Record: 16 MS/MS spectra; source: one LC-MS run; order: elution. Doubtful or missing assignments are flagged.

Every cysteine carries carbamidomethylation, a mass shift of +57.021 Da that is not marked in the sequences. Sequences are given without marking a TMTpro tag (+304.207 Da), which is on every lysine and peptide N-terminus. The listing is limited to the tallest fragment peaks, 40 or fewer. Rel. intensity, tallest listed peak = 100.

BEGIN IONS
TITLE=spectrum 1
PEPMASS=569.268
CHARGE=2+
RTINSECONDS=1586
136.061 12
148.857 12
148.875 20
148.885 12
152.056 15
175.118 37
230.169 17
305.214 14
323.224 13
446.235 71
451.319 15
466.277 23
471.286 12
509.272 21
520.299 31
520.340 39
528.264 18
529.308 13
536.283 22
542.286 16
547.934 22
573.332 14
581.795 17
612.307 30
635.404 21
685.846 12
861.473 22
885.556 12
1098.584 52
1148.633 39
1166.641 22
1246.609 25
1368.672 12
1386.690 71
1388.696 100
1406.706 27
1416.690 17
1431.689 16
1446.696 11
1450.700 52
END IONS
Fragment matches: none
Possible peptides: unidentified
Precursor neutral mass: 1136.521 Da

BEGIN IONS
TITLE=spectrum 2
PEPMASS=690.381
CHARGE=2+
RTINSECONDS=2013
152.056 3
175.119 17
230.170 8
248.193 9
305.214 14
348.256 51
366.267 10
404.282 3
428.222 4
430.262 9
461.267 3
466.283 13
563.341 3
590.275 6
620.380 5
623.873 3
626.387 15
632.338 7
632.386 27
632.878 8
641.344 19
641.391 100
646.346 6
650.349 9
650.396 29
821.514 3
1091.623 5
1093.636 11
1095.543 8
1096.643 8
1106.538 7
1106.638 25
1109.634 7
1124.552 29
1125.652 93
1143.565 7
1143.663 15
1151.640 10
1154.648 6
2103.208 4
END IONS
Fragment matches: none
Possible peptides: unknown
Precursor neutral mass: 1378.747 Da

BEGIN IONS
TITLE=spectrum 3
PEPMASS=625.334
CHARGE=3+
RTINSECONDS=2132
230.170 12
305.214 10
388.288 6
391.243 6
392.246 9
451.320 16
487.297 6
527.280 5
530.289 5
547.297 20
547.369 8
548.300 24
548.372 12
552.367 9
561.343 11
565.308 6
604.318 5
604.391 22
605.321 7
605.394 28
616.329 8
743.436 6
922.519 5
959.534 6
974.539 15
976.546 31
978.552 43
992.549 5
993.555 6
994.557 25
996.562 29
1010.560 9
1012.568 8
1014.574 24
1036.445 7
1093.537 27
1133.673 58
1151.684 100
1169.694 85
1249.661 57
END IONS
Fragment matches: none
Possible peptides: no reliable match
Precursor neutral mass: 1872.980 Da

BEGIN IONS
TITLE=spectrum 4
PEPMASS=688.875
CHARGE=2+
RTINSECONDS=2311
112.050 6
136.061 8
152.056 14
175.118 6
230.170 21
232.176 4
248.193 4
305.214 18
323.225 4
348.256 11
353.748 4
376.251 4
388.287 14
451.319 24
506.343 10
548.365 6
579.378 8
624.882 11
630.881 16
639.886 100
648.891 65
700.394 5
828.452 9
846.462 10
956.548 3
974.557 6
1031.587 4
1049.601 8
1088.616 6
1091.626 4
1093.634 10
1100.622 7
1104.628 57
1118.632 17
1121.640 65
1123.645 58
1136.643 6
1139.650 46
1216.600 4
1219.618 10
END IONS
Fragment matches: none
Possible peptides: unknown
Precursor neutral mass: 1375.735 Da

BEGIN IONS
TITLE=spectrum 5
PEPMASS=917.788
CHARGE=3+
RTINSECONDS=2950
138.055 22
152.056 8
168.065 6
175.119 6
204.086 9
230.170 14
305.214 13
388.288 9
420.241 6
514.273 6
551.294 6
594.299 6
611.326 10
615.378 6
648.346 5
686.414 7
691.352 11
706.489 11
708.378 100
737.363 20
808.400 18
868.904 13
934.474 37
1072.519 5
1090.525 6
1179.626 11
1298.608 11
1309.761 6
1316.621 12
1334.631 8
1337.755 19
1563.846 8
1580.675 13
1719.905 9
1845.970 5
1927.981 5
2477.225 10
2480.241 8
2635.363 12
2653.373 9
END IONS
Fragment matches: 175.119: y1, 305.214: whole tag, 420.241: b1, 514.273: y5, 594.299: y6-17, 611.326: y6, 691.352: y7-17, 708.378: y7, 737.363: b4, 808.400: b5, 934.474: y9, 1072.519: y17(2+), 1090.525: y11-98, 1309.761: a7, 1316.621: y13-98, 1337.755: b7, 1563.846: b9, 1719.905: b11-98, 1845.970: y15-98
Possible peptides:
1. DSTEAPKPESS(ph)PEPPPGQGR - 90%
2. DSTEAPKPES(ph)SPEPPPGQGR - 10%
Share of listed intensity explained: 60%; Precursor neutral mass: 2750.342 Da; Order taken from the database: S2-T3, P6-K7, P8-E9, S10-S11, P12-E13, P16-G19

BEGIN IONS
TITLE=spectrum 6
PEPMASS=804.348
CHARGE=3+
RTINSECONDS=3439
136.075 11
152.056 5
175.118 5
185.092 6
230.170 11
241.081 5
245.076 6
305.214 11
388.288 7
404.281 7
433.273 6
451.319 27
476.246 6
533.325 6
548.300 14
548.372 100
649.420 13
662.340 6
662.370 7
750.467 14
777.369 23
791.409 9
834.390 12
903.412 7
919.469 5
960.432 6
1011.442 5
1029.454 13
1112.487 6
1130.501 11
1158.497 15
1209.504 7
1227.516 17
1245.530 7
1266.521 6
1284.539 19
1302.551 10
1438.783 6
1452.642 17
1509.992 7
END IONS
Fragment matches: 136.075: imm(Y), 305.214: whole tag, 433.273: b2, 451.319: y1, 548.300: b3, 548.372: y2, 649.420: y3, 662.340: b4, 750.467: y4, 777.369: b5, 834.390: b6, 903.412: b7-98, 960.432: b8-98
Possible peptides:
1. GADNDGS(ph)GSES(ph)GYTTPK - 35%
2. GADNDGS(ph)GS(ph)ESGYTTPK - 25%
3. GADNDGS(ph)GSESGY(ph)TTPK - 15%
4. GADNDGSGS(ph)ES(ph)GYTTPK - 15%
From protein: FMR1-interacting protein NUFIP2 (Nufip2, Q5F2E7); Protein positions: 207-223; Precursor neutral mass: 2410.022 Da

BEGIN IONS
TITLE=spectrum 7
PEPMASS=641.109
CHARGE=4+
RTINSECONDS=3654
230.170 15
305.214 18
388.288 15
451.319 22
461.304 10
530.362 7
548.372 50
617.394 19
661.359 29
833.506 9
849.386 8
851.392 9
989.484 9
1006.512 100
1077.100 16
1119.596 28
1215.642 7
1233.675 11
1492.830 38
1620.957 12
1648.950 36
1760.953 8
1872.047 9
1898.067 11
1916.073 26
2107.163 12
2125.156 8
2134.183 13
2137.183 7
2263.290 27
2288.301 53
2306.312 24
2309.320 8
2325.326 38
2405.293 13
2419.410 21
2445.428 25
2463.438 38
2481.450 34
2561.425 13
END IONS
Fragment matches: 305.214: whole tag, 451.319: y1, 530.362: y2-18, 548.372: y2, 617.394: y3-98, 989.484: b6-17, 1006.512: b6, 1119.596: b7, 1620.957: a9, 1648.950: b9, 1916.073: b12-98, 2561.425: parent
Possible peptides:
1. ERTEADLPKPTS(ph)PK - 85%
Share of listed intensity explained: 40%; Precursor neutral mass: 2560.407 Da; Order taken from the database: E1-D6, P8-K9, P10-S12

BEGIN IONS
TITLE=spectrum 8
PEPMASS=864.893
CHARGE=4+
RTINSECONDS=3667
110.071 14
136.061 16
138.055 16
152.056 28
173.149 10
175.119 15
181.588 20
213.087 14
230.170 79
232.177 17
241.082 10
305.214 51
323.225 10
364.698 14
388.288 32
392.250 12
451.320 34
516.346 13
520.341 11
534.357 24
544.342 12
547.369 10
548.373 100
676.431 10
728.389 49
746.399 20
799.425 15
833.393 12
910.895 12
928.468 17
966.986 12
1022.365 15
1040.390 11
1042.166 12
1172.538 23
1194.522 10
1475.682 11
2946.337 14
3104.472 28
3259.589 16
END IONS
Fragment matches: none
Possible peptides: none found
Precursor neutral mass: 3455.543 Da

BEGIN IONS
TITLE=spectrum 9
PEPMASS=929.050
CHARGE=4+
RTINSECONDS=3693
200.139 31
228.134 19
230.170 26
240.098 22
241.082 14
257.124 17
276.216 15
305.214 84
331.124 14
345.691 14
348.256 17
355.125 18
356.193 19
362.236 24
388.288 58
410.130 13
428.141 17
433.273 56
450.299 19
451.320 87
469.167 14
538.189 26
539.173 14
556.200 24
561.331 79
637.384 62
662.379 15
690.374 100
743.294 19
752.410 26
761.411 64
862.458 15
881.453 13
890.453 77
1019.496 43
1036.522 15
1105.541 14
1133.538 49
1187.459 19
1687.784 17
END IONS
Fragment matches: none
Possible peptides: none found
Precursor neutral mass: 3712.171 Da

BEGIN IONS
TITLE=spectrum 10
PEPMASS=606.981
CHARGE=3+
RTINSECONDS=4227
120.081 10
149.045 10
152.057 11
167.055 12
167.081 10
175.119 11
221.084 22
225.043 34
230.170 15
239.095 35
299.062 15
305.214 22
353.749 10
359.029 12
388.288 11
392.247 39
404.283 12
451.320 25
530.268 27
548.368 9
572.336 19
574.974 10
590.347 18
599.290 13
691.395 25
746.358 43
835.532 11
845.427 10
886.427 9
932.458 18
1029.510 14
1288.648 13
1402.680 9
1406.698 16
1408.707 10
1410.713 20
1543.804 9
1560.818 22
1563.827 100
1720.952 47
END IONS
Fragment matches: none
Possible peptides: not identified
Precursor neutral mass: 1817.921 Da

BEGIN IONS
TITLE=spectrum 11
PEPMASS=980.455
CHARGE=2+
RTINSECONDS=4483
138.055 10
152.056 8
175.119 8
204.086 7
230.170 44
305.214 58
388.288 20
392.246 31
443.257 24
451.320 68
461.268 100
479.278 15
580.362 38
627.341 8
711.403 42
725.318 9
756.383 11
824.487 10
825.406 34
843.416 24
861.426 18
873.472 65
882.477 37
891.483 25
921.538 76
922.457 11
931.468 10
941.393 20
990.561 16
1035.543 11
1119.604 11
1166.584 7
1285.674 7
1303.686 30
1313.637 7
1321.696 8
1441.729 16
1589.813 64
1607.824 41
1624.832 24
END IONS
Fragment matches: 305.214: whole tag, 392.246: b1, 451.320: y1, 580.362: y2, 711.403: y3, 725.318: b4-18, 824.487: y4, 921.538: y5, 931.468: parent-98(2+), 941.393: b6-98, 990.561: y6-98, 1119.604: y7-98, 1303.686: y9-98
Possible peptides:
1. SS(ph)PSES(ph)PLMEK - 80%
2. SSPS(ph)ES(ph)PLMEK - 15%
From protein: Sodium-dependent phosphate transporter 1 (Slc20a1, Q61609); Protein positions: 268-278; Precursor neutral mass: 1958.895 Da

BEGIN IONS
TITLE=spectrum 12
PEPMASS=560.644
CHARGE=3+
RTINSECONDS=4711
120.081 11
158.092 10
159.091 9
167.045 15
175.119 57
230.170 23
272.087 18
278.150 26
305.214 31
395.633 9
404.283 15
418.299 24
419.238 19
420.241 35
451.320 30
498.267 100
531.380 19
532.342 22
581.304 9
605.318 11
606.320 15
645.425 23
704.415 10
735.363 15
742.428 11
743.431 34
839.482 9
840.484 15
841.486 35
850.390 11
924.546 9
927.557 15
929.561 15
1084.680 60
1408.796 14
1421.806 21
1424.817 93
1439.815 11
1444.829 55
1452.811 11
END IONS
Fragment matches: 158.092: y1-17, 175.119: y1, 305.214: whole tag, 418.299: b1, 498.267: y4, 531.380: b2, 581.304: y5-98, 645.425: b3, 704.415: b10-98(2+), 1084.680: b7-98
Possible peptides:
1. LLNLSRT(ph)PPER - 80%
2. LLNLS(ph)RTPPER - 5%
From protein: Peroxisome proliferator-activated receptor gamma coactivator-related protein 1 (Pprc1, Q6NZN1); Protein positions: 162-172; Precursor neutral mass: 1678.910 Da

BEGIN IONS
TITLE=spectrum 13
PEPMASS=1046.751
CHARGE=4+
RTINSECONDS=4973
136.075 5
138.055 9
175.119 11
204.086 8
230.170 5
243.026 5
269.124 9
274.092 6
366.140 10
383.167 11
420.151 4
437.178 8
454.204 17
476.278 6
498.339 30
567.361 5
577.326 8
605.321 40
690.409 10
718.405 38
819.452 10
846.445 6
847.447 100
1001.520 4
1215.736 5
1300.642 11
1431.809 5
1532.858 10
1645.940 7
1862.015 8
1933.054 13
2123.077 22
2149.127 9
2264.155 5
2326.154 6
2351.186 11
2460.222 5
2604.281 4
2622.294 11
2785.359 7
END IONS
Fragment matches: 136.075: imm(Y), 175.119: y1, 269.124: internal PGN, 383.167: internal PGNN, 454.204: internal PGNNA, 476.278: b2, 498.339: y4, 567.361: y5-98, 577.326: a3, 605.321: b3, 690.409: a4, 718.405: b4, 819.452: a5, 847.447: b5, 1001.520: b7, 1215.736: y8-98, 1300.642: b10, 1431.809: y10-98, 1532.858: y11-98, 1645.940: y12-98, 1862.015: y14-98, 1933.054: y15-98, 2149.127: y17-98, 2264.155: y18-98, 2351.186: y19-98
Possible peptides:
1. GNEIEPGNNAYGSQSDTDASELTSEESKS(ph)PLIR - 95%
Share of listed intensity explained: 77%; From protein: ATP-dependent translocase ABCB1 (Abcb1b, P06795); Protein positions: 631-663; Precursor neutral mass: 4182.975 Da; Order taken from the database: G1-N2, P6-G7, N8-A10, Y11-S29, P30-I32

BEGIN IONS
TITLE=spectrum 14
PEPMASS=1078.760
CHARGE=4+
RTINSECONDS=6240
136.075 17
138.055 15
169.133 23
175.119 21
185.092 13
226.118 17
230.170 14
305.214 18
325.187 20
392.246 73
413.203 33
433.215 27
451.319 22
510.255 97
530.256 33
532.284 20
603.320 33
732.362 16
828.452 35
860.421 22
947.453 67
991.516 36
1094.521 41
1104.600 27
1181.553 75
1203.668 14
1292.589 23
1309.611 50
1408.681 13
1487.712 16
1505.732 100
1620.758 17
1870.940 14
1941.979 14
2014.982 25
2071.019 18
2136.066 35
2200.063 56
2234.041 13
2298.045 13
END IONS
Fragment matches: 136.075: imm(Y), 175.119: y1, 185.092: internal PS, 305.214: whole tag, 325.187: internal PVQ, 392.246: b1, 413.203: internal PSLD, 433.215: y4, 510.255: internal PPSLD, 532.284: y5, 603.320: y6, 732.362: y7, 828.452: b6, 860.421: y8, 947.453: y9, 991.516: b7, 1094.521: y10, 1104.600: b8, 1181.553: y11, 1203.668: b9, 1292.589: y12-17, 1309.611: y12, 1408.681: y13, 1487.712: y14-18, 1505.732: y14, 1620.758: y15, 1870.940: b16-98, 1941.979: b17-98, 2014.982: y19, 2071.019: b18-98, 2200.063: b19-98, 2234.041: b19-64, 2298.045: b19
Possible peptides:
1. SPPNAGYLVM(ox)VS(ph)HGASAEEPPSLDPVQSFSQEAVNSGR - 60%
2. SPPNAGYLVM(ox)VSHGAS(ph)AEEPPSLDPVQSFSQEAVNSGR - 40%
From protein: Chondroitin sulfate proteoglycan 4 (Cspg4, Q8VHY0); Protein positions: 1285-1322; Precursor neutral mass: 4311.011 Da

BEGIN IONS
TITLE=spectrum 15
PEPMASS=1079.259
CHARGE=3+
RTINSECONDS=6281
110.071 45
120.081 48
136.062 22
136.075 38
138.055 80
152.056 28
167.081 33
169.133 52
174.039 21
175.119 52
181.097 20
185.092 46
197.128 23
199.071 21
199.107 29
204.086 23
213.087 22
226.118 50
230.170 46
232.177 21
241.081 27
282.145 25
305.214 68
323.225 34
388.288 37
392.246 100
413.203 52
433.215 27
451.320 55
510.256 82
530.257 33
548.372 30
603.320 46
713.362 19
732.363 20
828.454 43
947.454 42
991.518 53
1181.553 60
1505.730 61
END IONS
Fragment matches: none
Possible peptides: not identified
Precursor neutral mass: 3234.755 Da

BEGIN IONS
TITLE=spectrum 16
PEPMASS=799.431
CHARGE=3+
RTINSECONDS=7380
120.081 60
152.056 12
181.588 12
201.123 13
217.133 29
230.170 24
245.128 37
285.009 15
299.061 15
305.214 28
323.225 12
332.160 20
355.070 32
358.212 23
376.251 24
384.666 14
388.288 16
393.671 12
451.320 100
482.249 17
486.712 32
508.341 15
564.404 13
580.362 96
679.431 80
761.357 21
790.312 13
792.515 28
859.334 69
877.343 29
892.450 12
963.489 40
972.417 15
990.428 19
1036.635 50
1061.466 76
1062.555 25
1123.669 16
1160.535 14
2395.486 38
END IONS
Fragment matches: 120.081: imm(F), 201.123: internal SL, 217.133: internal PF-28, 245.128: internal PF, 305.214: whole tag, 332.160: internal SPF, 358.212: internal PFL, 376.251: b1, 451.320: y1, 580.362: y2, 679.431: y3, 790.312: b4, 792.515: y4, 859.334: b5-18, 877.343: b5, 892.450: b6-98, 963.489: b7-98, 972.417: b6-18, 990.428: b6, 1036.635: y6, 1061.466: b7, 1062.555: b8-98, 1123.669: y7, 1160.535: b8
Possible peptides:
1. AS(ph)SCSLAVISPFLVEK - 50%
2. ASS(ph)CSLAVISPFLVEK - 45%
From protein: Receptor-interacting serine/threonine-protein kinase 2 (Ripk2, P58801); Protein positions: 410-425; Precursor neutral mass: 2395.271 Da

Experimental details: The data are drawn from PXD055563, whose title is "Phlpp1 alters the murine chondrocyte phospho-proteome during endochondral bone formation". Material from Mus musculus was analysed. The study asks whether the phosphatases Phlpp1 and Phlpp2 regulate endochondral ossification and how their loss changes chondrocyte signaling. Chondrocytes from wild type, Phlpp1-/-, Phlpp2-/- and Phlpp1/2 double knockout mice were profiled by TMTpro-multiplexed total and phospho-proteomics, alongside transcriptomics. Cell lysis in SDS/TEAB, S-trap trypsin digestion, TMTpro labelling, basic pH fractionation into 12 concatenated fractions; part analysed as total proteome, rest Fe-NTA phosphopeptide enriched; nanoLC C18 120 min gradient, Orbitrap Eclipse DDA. Sample conditions: material: chondrocytes; extract: phosphopeptide enriched (Fe-NTA); fraction: 09. The proteins underwent trypsin digestion.